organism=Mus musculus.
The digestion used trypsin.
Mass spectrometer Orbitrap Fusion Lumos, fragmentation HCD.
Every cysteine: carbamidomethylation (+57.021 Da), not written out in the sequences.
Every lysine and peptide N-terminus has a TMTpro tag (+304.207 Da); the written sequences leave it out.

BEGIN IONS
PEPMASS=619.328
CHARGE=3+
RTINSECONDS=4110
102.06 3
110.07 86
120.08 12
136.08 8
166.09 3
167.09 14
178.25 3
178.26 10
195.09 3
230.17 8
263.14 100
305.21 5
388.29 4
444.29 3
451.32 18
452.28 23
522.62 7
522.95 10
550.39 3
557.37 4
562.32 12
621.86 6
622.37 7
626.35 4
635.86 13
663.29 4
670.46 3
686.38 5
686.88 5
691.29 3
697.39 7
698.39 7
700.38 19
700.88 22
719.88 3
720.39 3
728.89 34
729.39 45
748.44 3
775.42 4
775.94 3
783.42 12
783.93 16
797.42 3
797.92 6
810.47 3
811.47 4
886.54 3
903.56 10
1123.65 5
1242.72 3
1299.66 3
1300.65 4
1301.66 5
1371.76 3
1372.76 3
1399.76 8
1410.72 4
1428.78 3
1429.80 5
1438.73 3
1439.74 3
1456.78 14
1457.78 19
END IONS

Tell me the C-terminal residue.
Phenylalanine, F.

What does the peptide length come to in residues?
Residues: 13.

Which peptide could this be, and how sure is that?
RILTDYGFEGHPF
Estimated probability: 99%
Close rivals: none

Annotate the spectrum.
imm. E = 102.06; imm. H = 110.07; imm. F = 120.08; imm. Y = 136.08; y1 = 166.09; GH-CO internal = 167.09; GH internal = 195.09; y2 = 263.14; whole tag = 305.21; b5²⁺ = 452.28; b2-NH3 = 557.37; b7²⁺ = 562.32; b8²⁺ = 635.86; b3-NH3 = 670.46; b9²⁺ = 700.38; b9²⁺+i = 700.88; b10-H2O²⁺ = 719.88; b10-H2O²⁺+i = 720.39; b10²⁺ = 728.89; b10²⁺+i = 729.39; b11²⁺ = 797.42; b5-NH3 = 886.54; b5 = 903.56; b7 = 1123.65; a9 = 1371.76; a9+i = 1372.76; b9 = 1399.76; a10 = 1428.78; a10+i = 1429.80; b10 = 1456.78; b10+i = 1457.78